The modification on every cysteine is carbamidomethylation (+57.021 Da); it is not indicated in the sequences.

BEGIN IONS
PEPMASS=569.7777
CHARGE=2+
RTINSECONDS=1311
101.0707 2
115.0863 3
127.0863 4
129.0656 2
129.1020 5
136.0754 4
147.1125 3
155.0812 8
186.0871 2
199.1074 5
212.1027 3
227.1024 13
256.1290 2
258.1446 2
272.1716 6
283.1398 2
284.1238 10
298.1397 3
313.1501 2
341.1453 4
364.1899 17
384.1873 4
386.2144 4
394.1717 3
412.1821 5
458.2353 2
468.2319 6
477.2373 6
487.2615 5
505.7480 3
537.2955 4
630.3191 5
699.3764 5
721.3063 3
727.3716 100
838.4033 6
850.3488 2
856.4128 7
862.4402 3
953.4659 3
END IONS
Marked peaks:
- 101.0707: a_2
- 127.0863: int. GP-CO
- 129.0656: b_2
- 155.0812: int. GP
- 186.0871: b_3
- 199.1074: int. PE-CO
- 212.1027: int. NP
- 227.1024: int. PE
- 272.1716: y_2
- 283.1398: b_4
- 284.1238: int. GPE
- 313.1501: int. TNP
- 341.1453: int. GGPE
- 364.1899: y_6 2+
- 384.1873: a_5
- 386.2144: y_3
- 394.1717: b_5-H2O
- 412.1821: b_5
- 468.2319: y_8-H2O 2+
- 477.2373: y_8 2+
- 487.2615: y_4
- 505.7480: y_9 2+
- 630.3191: y_5
- 727.3716: y_6
- 838.4033: y_7-H2O
- 850.3488: b_9-NH3
- 856.4128: y_7
- 953.4659: y_8
Putative peptide: AGGPEPE(me)TNPR (fairly high)
Modifications: methylation on E7
Elemental formula: C47H75N15O18
Matched intensity: 86%
Order not fixed by the main ion series: A1-G2, P10-R11

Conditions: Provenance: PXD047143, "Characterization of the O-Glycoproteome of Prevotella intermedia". Sample from Prevotella intermedia ATCC 25611 = DSM 20706. Experimental condition: strain: ATCC 25611. The protein sample was treated with trypsin for digestion. The mass spectrometer used for acquisition was Orbitrap Fusion Lumos.